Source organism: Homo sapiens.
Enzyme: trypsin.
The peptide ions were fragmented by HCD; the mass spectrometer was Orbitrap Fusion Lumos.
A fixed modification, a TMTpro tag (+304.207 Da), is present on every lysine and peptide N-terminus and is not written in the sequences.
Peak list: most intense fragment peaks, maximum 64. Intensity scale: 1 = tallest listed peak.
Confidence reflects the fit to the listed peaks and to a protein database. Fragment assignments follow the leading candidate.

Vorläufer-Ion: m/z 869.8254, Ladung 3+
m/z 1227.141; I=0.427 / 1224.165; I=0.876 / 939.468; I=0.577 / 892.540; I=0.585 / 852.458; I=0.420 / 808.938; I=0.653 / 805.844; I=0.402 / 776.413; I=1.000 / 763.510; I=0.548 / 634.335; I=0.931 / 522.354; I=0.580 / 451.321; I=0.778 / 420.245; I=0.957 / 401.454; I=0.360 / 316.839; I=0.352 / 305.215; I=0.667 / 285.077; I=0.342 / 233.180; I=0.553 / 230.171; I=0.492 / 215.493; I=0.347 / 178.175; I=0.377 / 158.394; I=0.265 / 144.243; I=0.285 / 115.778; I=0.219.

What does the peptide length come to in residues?
The peptide is 15 residues long.

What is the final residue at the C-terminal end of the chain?
K, lysine.

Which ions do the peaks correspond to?
* 451.321 = y1+
* 522.354 = y2+
* 763.510 = y4+
* 892.540 = y5+
* 420.245 = b1+
* 634.335 = b3+
* 776.413 = b5+
* 939.468 = b6+
* 808.938 = b9++
* 305.215 = intact tag

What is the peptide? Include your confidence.
DVDAAYMNKVELQAK
Confidence in the match: secure, 98%

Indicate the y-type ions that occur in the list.
y1, y2, y4 and y5.

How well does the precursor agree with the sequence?
m/z calculated: 869.8259. Resulting error: -0.6 ppm.